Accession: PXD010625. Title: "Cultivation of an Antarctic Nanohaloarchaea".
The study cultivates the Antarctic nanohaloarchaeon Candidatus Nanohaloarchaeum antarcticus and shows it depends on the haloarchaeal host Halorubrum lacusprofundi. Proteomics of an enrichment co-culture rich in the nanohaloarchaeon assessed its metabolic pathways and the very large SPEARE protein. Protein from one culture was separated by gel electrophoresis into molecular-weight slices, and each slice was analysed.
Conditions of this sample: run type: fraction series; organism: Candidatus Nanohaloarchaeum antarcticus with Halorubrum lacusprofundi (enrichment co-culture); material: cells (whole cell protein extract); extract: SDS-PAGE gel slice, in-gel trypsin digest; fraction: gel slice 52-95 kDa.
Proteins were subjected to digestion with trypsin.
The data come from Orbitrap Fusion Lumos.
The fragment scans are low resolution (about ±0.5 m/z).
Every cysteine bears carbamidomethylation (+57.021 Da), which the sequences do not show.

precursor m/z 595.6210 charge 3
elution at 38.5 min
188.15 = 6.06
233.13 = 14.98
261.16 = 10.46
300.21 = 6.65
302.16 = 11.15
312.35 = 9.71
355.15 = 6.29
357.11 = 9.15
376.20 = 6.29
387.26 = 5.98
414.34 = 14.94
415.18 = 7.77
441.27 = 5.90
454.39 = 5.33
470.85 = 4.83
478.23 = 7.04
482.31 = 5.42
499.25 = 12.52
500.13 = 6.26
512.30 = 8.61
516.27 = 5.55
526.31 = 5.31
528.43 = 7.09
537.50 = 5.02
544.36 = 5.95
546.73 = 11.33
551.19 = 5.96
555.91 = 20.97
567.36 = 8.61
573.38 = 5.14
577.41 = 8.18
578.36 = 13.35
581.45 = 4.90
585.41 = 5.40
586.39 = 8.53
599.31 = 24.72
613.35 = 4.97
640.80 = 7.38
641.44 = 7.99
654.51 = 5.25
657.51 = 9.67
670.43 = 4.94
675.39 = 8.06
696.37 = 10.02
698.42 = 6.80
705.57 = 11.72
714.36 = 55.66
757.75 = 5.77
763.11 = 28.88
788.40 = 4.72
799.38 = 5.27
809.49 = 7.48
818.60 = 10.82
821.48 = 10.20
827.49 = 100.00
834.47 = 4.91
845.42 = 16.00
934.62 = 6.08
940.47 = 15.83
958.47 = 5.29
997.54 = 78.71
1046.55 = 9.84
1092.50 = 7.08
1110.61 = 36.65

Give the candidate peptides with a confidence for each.
MEDEGLLGILDSAEHR
P(correct): 0.99
Alternatives: none in contention

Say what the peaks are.
- a2, 233.13
- b2, 261.16
- y5^2+, 300.21
- y2, 312.35
- b3, 376.20
- b8-18^2+ or y7^2+, 414.34
- y3, 441.27
- y9^2+, 499.25
- y4, 512.30
- y10^2+, 555.91
- y5, 599.31
- y12^2+, 640.80
- b6, 675.39
- y6-18 or y13-18^2+, 696.37
- y13^2+, 705.57
- y6, 714.36
- y14^2+, 763.11
- b7, 788.40
- y7-18, 809.49
- y15-18^2+, 818.60
- y7 or y15^2+, 827.49
- b8, 845.42
- y8, 940.47
- b9, 958.47
- y9, 997.54
- y10, 1110.61

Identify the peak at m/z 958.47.
The peak at m/z 958.47 belongs to b9, i.e. the first 9 residues (MEDEGLLGI), charge 1+.